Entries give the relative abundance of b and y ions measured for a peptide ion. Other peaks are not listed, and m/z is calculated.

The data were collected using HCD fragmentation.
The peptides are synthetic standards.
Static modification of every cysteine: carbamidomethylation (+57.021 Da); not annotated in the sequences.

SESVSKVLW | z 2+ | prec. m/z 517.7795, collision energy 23
205.097 (510) y1,
217.082 (670) b2,
304.114 (130) b3,
318.181 (120) y2,
359.193 (10) b7++,
403.182 (30) b4,
409.742 (40) y7++,
415.735 (20) b8++,
474.263 (10) y8++,
490.214 (20) b5,
545.345 (40) y4,
618.309 (20) b6,
632.377 (340) y5,
717.378 (160) b7,
731.445 (150) y6,
818.477 (1000) y7,
830.462 (500) b8

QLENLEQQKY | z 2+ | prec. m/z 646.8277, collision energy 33
182.081 (234) y1,
242.150 (359) b2,
310.176 (1000) y2,
371.193 (375) b3,
438.235 (312) y3,
485.235 (172) b4,
556.291 (94) b9++,
566.293 (281) y4,
695.336 (641) y5,
808.420 (359) y6,
922.463 (484) y7,
1051.505 (688) y8,
1164.589 (109) y9

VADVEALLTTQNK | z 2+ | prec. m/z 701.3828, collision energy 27
147.113 (40) y1,
171.113 (350) b2,
261.156 (190) y2,
286.140 (1000) b3,
385.208 (210) b4,
389.214 (140) y3,
409.243 (10) y7++,
490.262 (420) y4,
514.251 (190) b5,
585.288 (270) b6,
591.310 (860) y5,
698.372 (230) b7,
704.394 (890) y6,
811.456 (90) b8,
817.478 (630) y7,
888.515 (810) y8,
912.504 (20) b9,
1017.557 (970) y9,
1116.626 (190) y10,
1231.653 (370) y11,
1302.690 (100) y12

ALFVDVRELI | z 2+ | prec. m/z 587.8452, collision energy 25
132.102 (130) y1,
185.128 (540) b2,
245.186 (50) y2,
332.197 (530) b3,
422.250 (20) y7++,
431.265 (100) b4,
465.756 (120) b8++,
495.785 (470) y8++,
522.298 (40) b9++,
530.330 (140) y4,
546.292 (50) b5,
552.327 (40) y9++,
629.398 (260) y5,
645.361 (20) b6,
744.425 (1000) y6,
801.462 (40) b7,
843.493 (710) y7,
930.504 (190) b8,
990.562 (840) y8,
1043.588 (140) b9

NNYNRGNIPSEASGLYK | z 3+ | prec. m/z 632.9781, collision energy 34
147.113 (310) y1,
229.093 (161) b2,
284.160 (34) y5++,
310.176 (230) y2,
417.186 (80) b7++,
423.260 (57) y3,
476.243 (437) y9++,
480.282 (92) y4,
567.314 (172) y5,
638.351 (207) y6,
753.389 (92) y14++,
767.393 (195) y7,
833.365 (770) b7,
834.921 (161) y15++,
854.425 (529) y8,
891.942 (345) y16++,
946.449 (276) b8,
951.478 (1000) y9,
1064.562 (34) y10

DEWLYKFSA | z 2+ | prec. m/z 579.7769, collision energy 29
177.087 (300) y2,
245.077 (670) b2,
324.155 (120) y3,
418.203 (20) b6++,
431.156 (760) b3,
452.250 (460) y4,
457.742 (230) y7++,
535.253 (10) b8++,
544.240 (230) b4,
615.314 (1000) y5,
707.304 (70) b5,
728.398 (580) y6,
914.477 (300) y7,
982.467 (100) b7,
1069.499 (40) b8

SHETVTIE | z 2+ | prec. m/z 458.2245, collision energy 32
148.060 (1000) y1,
225.098 (510) b2,
261.145 (230) y2,
328.156 (50) b6++,
354.141 (470) b3,
362.192 (20) y3,
455.188 (410) b4,
554.257 (220) b5,
655.305 (310) b6,
768.389 (30) b7

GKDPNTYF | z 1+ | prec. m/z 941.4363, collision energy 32
186.124 (90) b2,
301.151 (310) b3,
430.197 (110) y3,
512.246 (190) b5,
613.294 (320) b6,
641.293 (1000) y5,
776.357 (600) b7,
884.415 (120) y7

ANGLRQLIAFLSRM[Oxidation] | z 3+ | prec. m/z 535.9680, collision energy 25
166.053 (40) y1,
186.087 (80) b2,
261.639 (50) y4++,
320.680 (30) b6++,
322.154 (40) y2,
335.173 (220) y5++,
370.692 (120) y6++,
377.222 (290) b7++,
409.186 (570) y3,
427.234 (30) y7++,
433.764 (190) b8++,
469.283 (180) b9++,
522.270 (610) y4,
542.817 (120) b10++,
599.359 (30) b11++,
625.856 (40) y10++,
640.353 (70) b6,
669.339 (680) y5,
682.398 (50) y11++,
710.908 (230) y12++,
720.925 (70) b13++,
740.376 (1000) y6,
753.437 (490) b7,
767.930 (30) y13++,
853.460 (100) y7,
866.521 (230) b8,
937.558 (220) b9,
1084.626 (90) b10

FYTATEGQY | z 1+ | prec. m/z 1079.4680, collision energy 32
182.081 (77) y1,
310.140 (244) y2,
311.139 (1000) b2,
367.161 (603) y3,
412.187 (949) b3,
483.224 (141) b4,
496.204 (179) y4,
584.271 (167) b5,
597.251 (205) y5,
668.289 (141) y6,
713.314 (103) b6,
769.336 (103) y7,
770.336 (77) b7,
898.394 (38) b8

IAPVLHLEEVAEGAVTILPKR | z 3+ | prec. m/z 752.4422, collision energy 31
175.119 (160) y1,
185.128 (170) b2,
282.181 (30) b3,
313.721 (40) y5++,
364.245 (200) y6++,
381.250 (60) b4,
400.267 (380) y3,
413.779 (130) y7++,
449.298 (50) y8++,
477.808 (90) y9++,
501.785 (40) b9++,
513.351 (370) y4,
542.330 (40) y10++,
551.319 (70) b10++,
586.837 (50) b11++,
626.435 (330) y5,
631.393 (70) b6,
679.869 (160) b13++,
715.388 (80) b14++,
727.482 (1000) y6,
744.477 (40) b7,
756.425 (50) y14++,
812.967 (50) y15++,
826.551 (390) y7,
881.497 (180) y16++,
897.588 (90) y8,
938.039 (80) y17++,
954.609 (350) y9,
1002.562 (130) b9,
1036.099 (220) y19++,
1071.618 (50) y20++,
1083.652 (140) y10,
1101.630 (170) b10,
1154.689 (100) y11,
1172.667 (100) b11,
1301.710 (50) b12,
1358.731 (80) b13,
1429.769 (80) b14,
1511.843 (40) y14

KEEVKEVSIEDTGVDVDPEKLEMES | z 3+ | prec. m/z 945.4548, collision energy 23
235.092 (179) y2,
366.133 (250) y3,
486.256 (36) b4,
495.176 (71) y4,
586.314 (71) b10++,
643.827 (214) b11++,
694.351 (143) b12++,
722.862 (143) b13++,
772.396 (571) b14++,
829.910 (714) b15++,
842.462 (107) b7,
879.444 (500) b16++,
936.957 (1000) b17++,
962.450 (393) y8,
1050.005 (107) b19++,
1077.477 (250) y9,
1114.052 (107) b20++,
1170.594 (214) b21++,
1235.116 (464) b22++,
1291.572 (179) y11,
1300.636 (250) b23++